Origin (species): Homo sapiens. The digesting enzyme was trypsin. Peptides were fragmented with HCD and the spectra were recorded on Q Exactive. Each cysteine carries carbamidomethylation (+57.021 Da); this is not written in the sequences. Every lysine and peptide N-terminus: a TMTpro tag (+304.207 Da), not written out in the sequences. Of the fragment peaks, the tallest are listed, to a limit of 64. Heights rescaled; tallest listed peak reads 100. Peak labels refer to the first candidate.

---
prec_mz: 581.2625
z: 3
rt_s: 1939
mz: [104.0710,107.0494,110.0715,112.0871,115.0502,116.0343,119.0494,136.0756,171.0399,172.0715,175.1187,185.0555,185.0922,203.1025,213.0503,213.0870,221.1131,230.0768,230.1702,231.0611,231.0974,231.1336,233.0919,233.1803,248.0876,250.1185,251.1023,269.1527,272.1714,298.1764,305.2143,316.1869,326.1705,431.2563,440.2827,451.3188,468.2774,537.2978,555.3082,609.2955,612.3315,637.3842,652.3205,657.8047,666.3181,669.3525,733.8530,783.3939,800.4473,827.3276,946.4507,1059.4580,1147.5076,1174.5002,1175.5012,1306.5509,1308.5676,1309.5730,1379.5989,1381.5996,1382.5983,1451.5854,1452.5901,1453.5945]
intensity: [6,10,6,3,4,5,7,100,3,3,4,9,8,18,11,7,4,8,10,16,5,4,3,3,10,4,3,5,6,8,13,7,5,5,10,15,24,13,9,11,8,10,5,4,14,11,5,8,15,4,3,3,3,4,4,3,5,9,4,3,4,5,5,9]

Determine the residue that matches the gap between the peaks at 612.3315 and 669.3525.
The two peaks differ by 57.0210; this matches glycine (G), residue mass 57.0215.

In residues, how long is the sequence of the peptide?
Its length is 12 residues.

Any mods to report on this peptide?
No, nothing to report.

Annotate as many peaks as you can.
- 248.0876: y2
- 468.2774: b1
- 555.3082: b2
- 612.3315: b3
- 669.3525: b4
- 783.3939: b5
- 946.4507: b6
- 609.2955: b8^2+
- 666.3181: b9^2+
- 115.0502: y1-18
- 116.0343: y1-17
- 230.0768: y2-18
- 231.0611: y2-17
- 537.2978: b2-18
- 657.8047: b9-17^2+
- 440.2827: a1
- 172.0715: int GN
- 112.0871: immonium R-17
- 136.0756: immonium Y
- 305.2143: whole tag

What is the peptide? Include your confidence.
YSGGNYRDNYDN, 99%